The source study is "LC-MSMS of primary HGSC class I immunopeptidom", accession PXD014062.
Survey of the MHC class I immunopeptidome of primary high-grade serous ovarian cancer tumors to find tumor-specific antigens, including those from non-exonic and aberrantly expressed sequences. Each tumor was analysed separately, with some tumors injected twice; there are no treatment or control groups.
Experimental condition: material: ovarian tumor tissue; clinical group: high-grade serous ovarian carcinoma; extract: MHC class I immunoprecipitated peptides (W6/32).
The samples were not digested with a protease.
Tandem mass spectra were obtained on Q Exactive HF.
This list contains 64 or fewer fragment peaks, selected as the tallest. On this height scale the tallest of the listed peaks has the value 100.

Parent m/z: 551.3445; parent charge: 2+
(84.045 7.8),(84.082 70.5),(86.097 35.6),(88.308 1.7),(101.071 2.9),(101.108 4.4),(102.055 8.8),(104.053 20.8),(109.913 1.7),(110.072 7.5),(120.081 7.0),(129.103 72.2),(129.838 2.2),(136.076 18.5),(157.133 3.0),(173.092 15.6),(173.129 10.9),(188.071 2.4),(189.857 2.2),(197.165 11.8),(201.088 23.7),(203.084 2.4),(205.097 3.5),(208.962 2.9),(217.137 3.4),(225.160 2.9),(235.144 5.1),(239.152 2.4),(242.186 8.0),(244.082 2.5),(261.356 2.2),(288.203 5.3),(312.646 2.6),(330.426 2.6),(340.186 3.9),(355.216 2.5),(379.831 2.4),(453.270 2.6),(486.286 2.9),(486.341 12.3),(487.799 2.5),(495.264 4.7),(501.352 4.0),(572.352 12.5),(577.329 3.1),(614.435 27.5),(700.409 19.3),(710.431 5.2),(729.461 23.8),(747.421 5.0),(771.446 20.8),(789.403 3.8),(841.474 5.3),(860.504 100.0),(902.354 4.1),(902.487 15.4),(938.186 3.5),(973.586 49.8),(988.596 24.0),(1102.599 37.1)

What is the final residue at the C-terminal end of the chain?
Residue: leucine or isoleucine (L/I).

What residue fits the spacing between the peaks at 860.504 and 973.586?
The separation is 113.082, consistent with leucine or isoleucine (L/I) at residue mass 113.084.

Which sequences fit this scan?
1. KLMDKVVRL (prob. 0.99)

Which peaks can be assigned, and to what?
84.082 → Imm-K-NH3
86.097 → Imm-L/I
101.108 → a1+
104.053 → Imm-M
225.160 → b2-NH3+
242.186 → b2+
288.203 → y2+
355.216 → b3-H2O+
486.341 → y4+
614.435 → y5+
729.461 → y6+
860.504 → y7+
973.586 → y8+
Probable co-eluting peptide: AEMAQNAVRL (2+), giving b2+ 201.088, y5+ 572.352, y6+ 700.409, y7+ 771.446, y8+ 902.487